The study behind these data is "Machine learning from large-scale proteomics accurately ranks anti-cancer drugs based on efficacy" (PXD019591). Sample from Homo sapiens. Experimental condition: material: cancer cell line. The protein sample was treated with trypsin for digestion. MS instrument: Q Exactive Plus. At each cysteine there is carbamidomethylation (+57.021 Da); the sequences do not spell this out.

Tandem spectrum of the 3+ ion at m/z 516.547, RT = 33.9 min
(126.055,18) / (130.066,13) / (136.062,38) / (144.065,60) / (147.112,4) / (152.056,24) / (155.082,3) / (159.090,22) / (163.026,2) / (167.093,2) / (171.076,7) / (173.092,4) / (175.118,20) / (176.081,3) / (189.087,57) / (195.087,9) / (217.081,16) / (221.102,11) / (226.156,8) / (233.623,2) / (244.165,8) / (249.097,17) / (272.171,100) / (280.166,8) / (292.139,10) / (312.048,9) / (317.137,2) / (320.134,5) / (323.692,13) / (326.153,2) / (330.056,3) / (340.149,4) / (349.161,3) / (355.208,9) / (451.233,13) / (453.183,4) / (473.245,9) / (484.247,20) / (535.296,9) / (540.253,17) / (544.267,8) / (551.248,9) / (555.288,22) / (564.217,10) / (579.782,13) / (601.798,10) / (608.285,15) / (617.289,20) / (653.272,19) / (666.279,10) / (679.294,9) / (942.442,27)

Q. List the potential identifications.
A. DTPGHGSGWAET(+79.97)PR
ID confidence: 99%

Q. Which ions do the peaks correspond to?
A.
y2 272.171
a2 189.087
y9-H3PO4 942.442
y5-H3PO4 555.288
imm. W 159.090
y12-H3PO4++ 617.289
y1 175.118
y4-H3PO4 484.247
y10-H3PO4++ 540.253
b2 217.081
y4-H2O 564.217
y12++ 666.279
int PGH 292.139
y3-H3PO4 355.208
int GH 195.087
y3 453.183
int PGHG 349.161
int PG 155.082
int GH-CO 167.093